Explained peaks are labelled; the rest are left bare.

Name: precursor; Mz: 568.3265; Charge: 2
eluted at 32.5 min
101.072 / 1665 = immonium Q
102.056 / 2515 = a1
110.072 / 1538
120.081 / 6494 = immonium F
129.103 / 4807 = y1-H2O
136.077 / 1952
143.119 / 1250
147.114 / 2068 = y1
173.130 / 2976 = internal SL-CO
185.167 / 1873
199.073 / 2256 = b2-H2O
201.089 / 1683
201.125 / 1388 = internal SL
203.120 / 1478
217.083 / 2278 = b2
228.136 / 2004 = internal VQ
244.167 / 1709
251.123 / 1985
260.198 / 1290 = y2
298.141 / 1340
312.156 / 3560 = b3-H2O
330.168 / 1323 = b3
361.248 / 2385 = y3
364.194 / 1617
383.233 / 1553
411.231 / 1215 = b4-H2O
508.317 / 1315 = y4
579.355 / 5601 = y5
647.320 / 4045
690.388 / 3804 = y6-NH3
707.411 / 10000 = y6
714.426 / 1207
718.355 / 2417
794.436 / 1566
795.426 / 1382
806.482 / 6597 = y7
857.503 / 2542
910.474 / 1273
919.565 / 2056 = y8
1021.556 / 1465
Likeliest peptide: ESLVQAFTLK
Confidence: near certain
Modified residues: none
Intensity explained: 67%
Bond coverage: 8 of 9
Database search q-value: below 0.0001
Species: Acididesulfobacillus acetoxydans
Neutral mass: 1134.638 Da

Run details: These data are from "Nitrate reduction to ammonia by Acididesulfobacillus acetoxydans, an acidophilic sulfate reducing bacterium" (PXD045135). The sample was taken from Acididesulfobacillus acetoxydans. Cells sonicated, proteins reduced, alkylated, captured by protein aggregation capture, trypsin digested, C8 cleanup; nanoLC EASY-nLC1000 C18 50 min gradient, Orbitrap Exploris 480 DDA, MaxQuant LFQ. The proteins had been digested by trypsin. Acquisition: HCD on Orbitrap Exploris 480.